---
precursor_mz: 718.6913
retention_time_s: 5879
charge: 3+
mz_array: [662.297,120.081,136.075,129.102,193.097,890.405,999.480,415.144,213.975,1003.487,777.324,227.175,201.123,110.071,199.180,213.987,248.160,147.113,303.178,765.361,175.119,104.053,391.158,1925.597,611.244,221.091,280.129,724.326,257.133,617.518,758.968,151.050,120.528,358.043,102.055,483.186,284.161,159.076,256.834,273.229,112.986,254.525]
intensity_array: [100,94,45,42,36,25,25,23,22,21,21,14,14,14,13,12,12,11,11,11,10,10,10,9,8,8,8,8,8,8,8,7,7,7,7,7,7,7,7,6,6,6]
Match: GYFDQILNSILLDPSDDTK (prob. 99%)
Mods: none
Molecular formula: C96H148N22O34
Monoisotopic mass: 2153.0528 Da
Backbone bonds with an ion: 10 of 18
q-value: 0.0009
Protein's organism: Mus musculus
Precursor neutral mass: 2153.052 Da
Order not fixed by the main ion series: G1-Y2, F3-D4, L7-I10, P14-D17
Peak annotations: y1 at 147.113, y2 at 248.160, y6 at 662.297, y7 at 777.324, y8 at 890.405, y9 at 1003.487, b2 at 221.091, b4 at 483.186, b5 at 611.244, b6 at 724.326, y1-H2O at 129.102, a2 at 193.097, int(IL-CO) at 199.180, int(SI) at 201.123, int(IL) at 227.175, int(FDQ) at 391.158, int(DPSD) at 415.144, imm(F) at 120.081, imm(Y) at 136.075

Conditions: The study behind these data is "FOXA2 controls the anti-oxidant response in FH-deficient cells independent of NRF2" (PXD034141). Material from Mus musculus was analysed. Experimental condition: strain: Fh1-/- clone 1 cell line; material: cells; genotype: Fh1 knockout; time: 48 hours culture; extract: RIME immunoprecipitation, on-bead tryptic digest. Cleaved with trypsin. These are HCD spectra acquired on Q Exactive HF.